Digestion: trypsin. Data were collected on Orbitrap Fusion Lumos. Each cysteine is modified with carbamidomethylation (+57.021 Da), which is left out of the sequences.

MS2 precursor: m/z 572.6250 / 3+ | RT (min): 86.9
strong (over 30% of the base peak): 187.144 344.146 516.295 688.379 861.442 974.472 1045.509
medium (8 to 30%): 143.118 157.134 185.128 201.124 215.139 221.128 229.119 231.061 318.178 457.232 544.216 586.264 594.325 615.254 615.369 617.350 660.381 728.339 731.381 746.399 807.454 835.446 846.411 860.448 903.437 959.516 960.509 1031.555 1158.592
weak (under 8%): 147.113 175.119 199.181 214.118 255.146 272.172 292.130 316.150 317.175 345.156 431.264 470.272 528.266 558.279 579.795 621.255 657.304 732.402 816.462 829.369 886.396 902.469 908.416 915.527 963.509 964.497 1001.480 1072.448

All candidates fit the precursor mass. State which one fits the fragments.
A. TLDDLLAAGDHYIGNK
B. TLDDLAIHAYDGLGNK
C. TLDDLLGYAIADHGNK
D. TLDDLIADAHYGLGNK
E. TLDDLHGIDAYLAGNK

A
Per candidate, the matched b and y ions number 13 for A, 8 for B, 7 for C, 9 for D and 7 for E.

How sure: 0.99
Assignments:
ion	m/z
a(2)	187.144
y(10)	1045.509
y(9)	974.472
LDD internal	344.146
y(8)	903.437
y(6)	731.381
b(2)	215.139
y(7)	846.411
LDDL internal	457.232
y(5)	594.325
y(3)	318.178
y(11)	1158.592
y(1)	147.113
y(4)	431.264
y(8)-NH3	886.396
y(11)++	579.795
b(5)	558.279